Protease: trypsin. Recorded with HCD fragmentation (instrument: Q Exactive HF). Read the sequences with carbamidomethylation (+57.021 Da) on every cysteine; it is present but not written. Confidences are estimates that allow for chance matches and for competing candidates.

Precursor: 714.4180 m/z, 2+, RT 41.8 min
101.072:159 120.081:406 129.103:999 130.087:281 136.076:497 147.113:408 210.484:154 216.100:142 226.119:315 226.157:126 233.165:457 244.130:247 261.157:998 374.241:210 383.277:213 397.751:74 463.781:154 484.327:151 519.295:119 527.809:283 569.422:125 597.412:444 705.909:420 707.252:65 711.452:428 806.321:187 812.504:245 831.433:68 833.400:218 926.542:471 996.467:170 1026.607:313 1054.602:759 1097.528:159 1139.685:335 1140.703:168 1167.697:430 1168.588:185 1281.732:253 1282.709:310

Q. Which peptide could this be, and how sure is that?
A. RIITINTNQLNK (confident)

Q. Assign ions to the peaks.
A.
- 129.103: y1-H2O
- 261.157: y2
- 1054.602: b9
- 926.542: b8
- 597.412: b5
- 1167.697: b10
- 711.452: b6
- 705.909: parent-NH3(2+)
- 147.113: y1
- 1026.607: a9
- 527.809: b9(2+)
- 130.087: y1-NH3
- 1281.732: b11
- 244.130: y2-NH3
- 812.504: b7
- 383.277: b3
- 374.241: y3
- 101.072: imm(Q)
- 463.781: b8(2+)
- 484.327: b4
- 216.100: internal-NT
- 519.295: b9-NH3(2+)
- 397.751: b7-H2O(2+)
- 831.433: y7